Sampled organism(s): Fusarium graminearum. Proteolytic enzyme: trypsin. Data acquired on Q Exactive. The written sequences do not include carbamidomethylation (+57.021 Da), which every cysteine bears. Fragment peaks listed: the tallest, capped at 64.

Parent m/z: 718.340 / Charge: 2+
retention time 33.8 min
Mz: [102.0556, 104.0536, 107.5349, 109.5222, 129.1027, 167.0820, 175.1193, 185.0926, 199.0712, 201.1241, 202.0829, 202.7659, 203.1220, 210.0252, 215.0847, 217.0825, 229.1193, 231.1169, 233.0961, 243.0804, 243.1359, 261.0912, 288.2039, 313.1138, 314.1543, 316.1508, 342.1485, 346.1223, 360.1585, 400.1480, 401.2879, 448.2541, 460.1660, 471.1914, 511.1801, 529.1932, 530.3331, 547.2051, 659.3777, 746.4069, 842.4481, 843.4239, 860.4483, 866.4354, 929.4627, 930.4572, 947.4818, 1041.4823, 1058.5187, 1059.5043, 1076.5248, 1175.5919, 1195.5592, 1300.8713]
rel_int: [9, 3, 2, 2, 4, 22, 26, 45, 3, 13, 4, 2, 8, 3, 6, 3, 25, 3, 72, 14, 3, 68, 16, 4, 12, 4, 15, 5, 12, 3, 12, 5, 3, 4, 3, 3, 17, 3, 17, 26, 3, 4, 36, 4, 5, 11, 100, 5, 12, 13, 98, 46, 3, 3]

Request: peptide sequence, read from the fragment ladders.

Converting the precursor at m/z 718.340 (2+) to neutral mass gives 1434.665 Da.

Here is the y series, read from the C-terminus and starting from water plus a proton (19.018):
y1 175.1193: +156.1015 = R
y2 288.2039: +113.0846 = L/I
y3 401.2879: +113.0840 = L/I
y4 530.3331: +129.0452 = E
y5 659.3777: +129.0446 = E
y6 746.4069: +87.0292 = S
y7 860.4483: +114.0414 = N
y8 947.4818: +87.0335 = S
y9 1076.5248: +129.0430 = E
y10 1175.5919: +99.0671 = V
Last y ion to MH+: 260.08 = a gap that fits E + M (order open)

b-ion series, N-terminus onward, starting at 1.007 (a proton):
b2 261.0912: +260.0839 = a gap that fits E + M (order open)
b3 360.1585: +99.0673 = V

Sequence with mass gaps: [260.0839]VESNSEELLR. Leu and Ile weigh the same, so both are written L.

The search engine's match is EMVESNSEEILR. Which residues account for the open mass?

- EM: calculated 260.083, observed 260.0839
Peptide mass: 1434.666 Da (calculated).

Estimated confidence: 0.99
Fragment matches:
m/z 102.0556: a1
m/z 104.0536: imm. M
m/z 175.1193: y1
m/z 199.0712: internal-ES-18
m/z 201.1241: internal-VE-28
m/z 202.0829: internal-SN
m/z 203.1220: internal-MV-28
m/z 217.0825: internal-ES
m/z 229.1193: internal-VE
m/z 231.1169: internal-MV
m/z 233.0961: a2
m/z 243.0804: b2-18
m/z 243.1359: internal-EI
m/z 261.0912: b2
m/z 288.2039: y2
m/z 316.1508: internal-VES
m/z 342.1485: b3-18
m/z 360.1585: b3
m/z 401.2879: y3
m/z 460.1660: internal-NSEE
m/z 471.1914: b4-18
m/z 530.3331: y4
m/z 659.3777: y5
m/z 746.4069: y6
m/z 843.4239: y7-17
m/z 860.4483: y7
m/z 929.4627: y8-18
m/z 930.4572: y8-17
m/z 947.4818: y8
m/z 1058.5187: y9-18
m/z 1059.5043: y9-17
m/z 1076.5248: y9
m/z 1175.5919: y10